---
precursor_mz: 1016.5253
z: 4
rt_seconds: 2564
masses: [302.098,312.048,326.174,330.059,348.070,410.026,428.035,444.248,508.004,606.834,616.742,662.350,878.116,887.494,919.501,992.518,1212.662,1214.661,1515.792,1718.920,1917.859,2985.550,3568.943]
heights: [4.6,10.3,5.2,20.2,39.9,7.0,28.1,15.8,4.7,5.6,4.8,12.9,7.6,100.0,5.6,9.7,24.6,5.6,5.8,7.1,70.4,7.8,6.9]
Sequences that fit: {"KHSKPTQANPQGGISNQEAPIHVSNVMPLDPKTGEVTR": 0.60, "none of these": 0.40}
Measured neutral mass: 4062.072 Da
Marked peaks: 326.174 = internal PLD, 444.248 = y8++, 606.834 = y11++, 662.350 = y6+, 887.494 = y8+, 992.518 = b9+, 1212.662 = y11+

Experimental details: Proteins were cut into peptides with trypsin.